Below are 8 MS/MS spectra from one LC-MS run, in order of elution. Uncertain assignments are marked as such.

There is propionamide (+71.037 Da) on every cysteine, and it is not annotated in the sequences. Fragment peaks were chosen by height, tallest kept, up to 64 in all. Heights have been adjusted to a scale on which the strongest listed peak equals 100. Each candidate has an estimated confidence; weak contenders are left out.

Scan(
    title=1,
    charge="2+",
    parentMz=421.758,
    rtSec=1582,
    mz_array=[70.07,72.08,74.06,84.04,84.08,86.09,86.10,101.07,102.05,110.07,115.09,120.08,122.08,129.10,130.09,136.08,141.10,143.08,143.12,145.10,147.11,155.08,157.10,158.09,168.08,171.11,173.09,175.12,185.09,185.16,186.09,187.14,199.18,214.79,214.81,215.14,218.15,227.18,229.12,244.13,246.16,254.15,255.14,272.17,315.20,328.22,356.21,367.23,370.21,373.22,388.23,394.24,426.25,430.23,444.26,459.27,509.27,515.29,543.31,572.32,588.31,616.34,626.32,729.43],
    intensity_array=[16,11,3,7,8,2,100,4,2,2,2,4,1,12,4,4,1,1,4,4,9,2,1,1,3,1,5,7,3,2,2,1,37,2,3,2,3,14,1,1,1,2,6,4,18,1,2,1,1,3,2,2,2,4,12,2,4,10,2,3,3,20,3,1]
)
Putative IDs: no confident match

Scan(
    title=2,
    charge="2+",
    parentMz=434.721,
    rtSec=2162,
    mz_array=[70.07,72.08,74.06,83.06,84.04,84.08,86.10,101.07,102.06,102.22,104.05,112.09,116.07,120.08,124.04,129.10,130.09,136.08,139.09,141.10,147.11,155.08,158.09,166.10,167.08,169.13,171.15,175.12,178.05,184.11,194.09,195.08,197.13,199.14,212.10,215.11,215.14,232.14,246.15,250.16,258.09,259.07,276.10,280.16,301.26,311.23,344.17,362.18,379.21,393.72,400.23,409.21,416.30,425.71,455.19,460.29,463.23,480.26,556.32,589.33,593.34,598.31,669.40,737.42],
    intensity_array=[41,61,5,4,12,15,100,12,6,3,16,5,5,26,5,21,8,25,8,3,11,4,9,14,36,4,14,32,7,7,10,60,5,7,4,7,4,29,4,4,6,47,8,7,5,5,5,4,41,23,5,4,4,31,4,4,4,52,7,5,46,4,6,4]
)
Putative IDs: {"QM[+15.9949]ITFGR": "90%"}
PTMs: oxidation on M2; Explained intensity: 51%; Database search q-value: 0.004
Fragment matches:
| m/z | ion |
|---|---|
| 175.12 | y1 |
| 232.14 | y2 |
| 379.21 | y3 |
| 480.26 | y4 |
| 593.34 | y5 |
| 276.10 | b2 |
| 158.09 | y1-NH3 |
| 215.11 | y2-NH3 |
| 362.18 | y3-NH3 |
| 463.23 | y4-NH3 |
| 212.10 | b2-CH4SO |
| 258.09 | b2-H2O |
| 259.07 | b2-NH3 |
| 101.07 | a1 |
| 425.71 | parent-H2O++ |
| 197.13 | internal IT-H2O |
| 215.14 | internal IT |
| 74.06 | immonium T |
| 84.04 | immonium Q-NH3 |
| 86.10 | immonium L/I |
| 104.05 | immonium M |
| 112.09 | immonium R-NH3 |
| 120.08 | immonium F |

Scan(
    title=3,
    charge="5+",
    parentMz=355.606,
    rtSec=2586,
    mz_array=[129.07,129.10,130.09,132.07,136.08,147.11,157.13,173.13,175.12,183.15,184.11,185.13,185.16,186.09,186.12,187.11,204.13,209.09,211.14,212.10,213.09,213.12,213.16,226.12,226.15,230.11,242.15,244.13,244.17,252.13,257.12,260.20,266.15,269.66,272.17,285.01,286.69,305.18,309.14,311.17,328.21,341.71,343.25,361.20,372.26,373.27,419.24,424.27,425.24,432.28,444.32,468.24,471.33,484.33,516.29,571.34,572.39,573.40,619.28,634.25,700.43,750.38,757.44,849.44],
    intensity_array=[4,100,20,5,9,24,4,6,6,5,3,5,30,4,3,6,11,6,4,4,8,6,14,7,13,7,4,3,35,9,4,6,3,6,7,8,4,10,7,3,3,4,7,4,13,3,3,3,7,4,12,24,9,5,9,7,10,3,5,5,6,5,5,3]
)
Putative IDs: {"M[+15.9949]DKFGRPLLGATVKPK": "90%"}
PTMs: oxidation on M1; Explained intensity: 43%; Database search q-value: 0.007
Fragment matches:
| m/z | ion |
|---|---|
| 147.11 | y1 |
| 244.17 | y2 |
| 372.26 | y3 |
| 471.33 | y4 |
| 286.69 | y5++ |
| 700.43 | y7 |
| 129.10 | y1-H2O |
| 130.09 | y1-NH3 |
| 226.15 | y2-H2O |
| 341.71 | y7-H2O++ |
| 212.10 | internal GAT-H2O |
| 230.11 | internal GAT |
| 242.15 | internal LGA |
| 361.20 | internal FGR |
| 424.27 | internal GRPL |

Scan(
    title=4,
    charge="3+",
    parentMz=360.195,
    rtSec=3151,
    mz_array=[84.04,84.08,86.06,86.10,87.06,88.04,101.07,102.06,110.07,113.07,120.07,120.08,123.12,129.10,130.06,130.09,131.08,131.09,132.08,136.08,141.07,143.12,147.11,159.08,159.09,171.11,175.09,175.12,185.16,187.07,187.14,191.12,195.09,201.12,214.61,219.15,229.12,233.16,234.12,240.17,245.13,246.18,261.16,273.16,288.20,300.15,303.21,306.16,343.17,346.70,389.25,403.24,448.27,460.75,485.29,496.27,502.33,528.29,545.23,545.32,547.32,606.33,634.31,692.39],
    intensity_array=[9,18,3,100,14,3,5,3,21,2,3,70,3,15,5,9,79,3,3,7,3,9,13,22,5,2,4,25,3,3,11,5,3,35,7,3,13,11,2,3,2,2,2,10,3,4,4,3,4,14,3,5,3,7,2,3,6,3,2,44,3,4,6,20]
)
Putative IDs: {"SEGIRM[+15.9949]GKGK": "50%", "something unlisted": "50%"}
Fragment matches:
| m/z | ion |
|---|---|
| 147.11 | y1 |
| 389.25 | y4 |
| 692.39 | y6 |
| 346.70 | y6++ |
| 403.24 | y7++ |
| 496.27 | y9++ |
| 129.10 | y1-H2O |
| 130.09 | y1-NH3 |
| 300.15 | internal EGI |
| 84.04 | immonium E-H2O |
| 84.08 | immonium K-NH3 |
| 86.10 | immonium L/I |
| 102.06 | immonium E |

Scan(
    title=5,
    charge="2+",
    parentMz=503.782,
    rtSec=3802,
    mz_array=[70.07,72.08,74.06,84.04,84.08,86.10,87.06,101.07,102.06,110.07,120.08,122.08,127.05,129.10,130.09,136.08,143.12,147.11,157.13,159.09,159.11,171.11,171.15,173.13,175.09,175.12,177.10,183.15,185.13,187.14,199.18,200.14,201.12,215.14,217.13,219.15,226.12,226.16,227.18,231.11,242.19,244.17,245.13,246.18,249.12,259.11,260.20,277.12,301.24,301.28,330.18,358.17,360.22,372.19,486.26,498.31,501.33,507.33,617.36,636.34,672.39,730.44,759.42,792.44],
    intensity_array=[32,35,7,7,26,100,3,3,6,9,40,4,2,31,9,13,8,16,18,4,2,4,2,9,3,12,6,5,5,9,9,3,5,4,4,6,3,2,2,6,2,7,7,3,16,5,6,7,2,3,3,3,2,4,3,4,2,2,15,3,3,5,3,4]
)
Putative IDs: {"EFLIGSGGVK": "75%", "something unlisted": "25%"}
Fragment matches:
| m/z | ion |
|---|---|
| 147.11 | y1 |
| 246.18 | y2 |
| 360.22 | y4 |
| 617.36 | y7 |
| 730.44 | y8 |
| 277.12 | b2 |
| 129.10 | y1-H2O |
| 130.09 | y1-NH3 |
| 486.26 | y6-H2O |
| 259.11 | b2-H2O |
| 372.19 | b3-H2O |
| 102.06 | a1 |
| 249.12 | a2 |
| 143.12 | internal IG-CO |
| 171.11 | internal IG |
| 199.18 | internal LI-CO |
| 227.18 | internal LI |
| 72.08 | immonium V |
| 84.04 | immonium E-H2O |
| 84.08 | immonium K-NH3 |
| 86.10 | immonium L/I |
| 120.08 | immonium F |

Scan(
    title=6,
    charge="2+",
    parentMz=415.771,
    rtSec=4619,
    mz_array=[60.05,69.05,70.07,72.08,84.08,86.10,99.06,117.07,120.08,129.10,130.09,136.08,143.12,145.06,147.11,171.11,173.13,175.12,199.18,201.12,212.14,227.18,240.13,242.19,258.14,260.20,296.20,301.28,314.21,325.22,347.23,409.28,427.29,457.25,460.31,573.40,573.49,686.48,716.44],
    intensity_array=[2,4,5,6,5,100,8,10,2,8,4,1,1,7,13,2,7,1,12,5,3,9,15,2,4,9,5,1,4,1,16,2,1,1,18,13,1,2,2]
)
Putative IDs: {"GSLLISLK": "95%"}
PTMs: none; Explained intensity: 86%; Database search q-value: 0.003
Fragment matches:
| m/z | ion |
|---|---|
| 147.11 | y1 |
| 260.20 | y2 |
| 347.23 | y3 |
| 460.31 | y4 |
| 573.40 | y5 |
| 686.48 | y6 |
| 145.06 | b2 |
| 258.14 | b3 |
| 129.10 | y1-H2O |
| 130.09 | y1-NH3 |
| 242.19 | y2-H2O |
| 240.13 | b3-H2O |
| 117.07 | a2 |
| 173.13 | internal SL-CO |
| 199.18 | internal LL-CO |
| 201.12 | internal SL |
| 227.18 | internal LL |
| 296.20 | internal SLL-H2O |
| 314.21 | internal SLL |
| 60.05 | immonium S |
| 84.08 | immonium K-NH3 |
| 86.10 | immonium L/I |

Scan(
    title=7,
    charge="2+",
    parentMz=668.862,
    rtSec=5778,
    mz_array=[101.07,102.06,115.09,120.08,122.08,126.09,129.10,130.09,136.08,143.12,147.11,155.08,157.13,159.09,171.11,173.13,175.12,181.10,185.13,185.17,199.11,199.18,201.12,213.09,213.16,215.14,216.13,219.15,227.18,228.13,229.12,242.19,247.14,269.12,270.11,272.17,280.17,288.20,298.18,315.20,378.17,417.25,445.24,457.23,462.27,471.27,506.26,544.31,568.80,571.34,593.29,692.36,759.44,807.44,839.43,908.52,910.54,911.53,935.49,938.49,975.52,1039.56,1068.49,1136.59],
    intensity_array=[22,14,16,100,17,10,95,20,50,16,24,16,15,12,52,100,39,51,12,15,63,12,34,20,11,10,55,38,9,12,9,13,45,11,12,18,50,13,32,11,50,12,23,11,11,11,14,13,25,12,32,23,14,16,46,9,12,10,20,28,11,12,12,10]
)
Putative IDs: none found

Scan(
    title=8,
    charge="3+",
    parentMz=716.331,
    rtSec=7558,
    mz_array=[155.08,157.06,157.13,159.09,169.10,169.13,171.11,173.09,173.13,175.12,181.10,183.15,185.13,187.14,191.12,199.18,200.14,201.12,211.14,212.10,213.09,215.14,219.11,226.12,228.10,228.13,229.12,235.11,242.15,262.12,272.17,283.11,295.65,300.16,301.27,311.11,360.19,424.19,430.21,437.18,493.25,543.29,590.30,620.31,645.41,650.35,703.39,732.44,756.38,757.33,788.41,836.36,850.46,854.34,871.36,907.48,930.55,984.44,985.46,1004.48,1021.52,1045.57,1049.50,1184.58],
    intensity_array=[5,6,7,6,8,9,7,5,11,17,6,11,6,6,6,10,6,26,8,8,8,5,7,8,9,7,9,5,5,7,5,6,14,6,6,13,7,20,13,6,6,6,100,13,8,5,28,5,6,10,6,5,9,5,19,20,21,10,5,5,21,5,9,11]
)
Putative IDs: {"SSSAEGPM[+15.9949]SLYNGFLPNFGR": "90%"}
PTMs: oxidation on M8; Explained intensity: 35%; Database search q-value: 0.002
Fragment matches:
| m/z | ion |
|---|---|
| 175.12 | y1 |
| 493.25 | y4 |
| 590.30 | y5 |
| 295.65 | y5++ |
| 703.39 | y6 |
| 850.46 | y7 |
| 907.48 | y8 |
| 1021.52 | y9 |
| 1184.58 | y10 |
| 1004.48 | y9-NH3 |
| 157.06 | b2-H2O |

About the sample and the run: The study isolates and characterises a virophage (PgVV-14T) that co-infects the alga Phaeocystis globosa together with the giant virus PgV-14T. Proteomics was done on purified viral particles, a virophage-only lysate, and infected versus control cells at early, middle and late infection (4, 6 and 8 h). Experimental condition: method: Q Exactive HF. The enzyme used for digestion was trypsin. Fragmentation | HCD.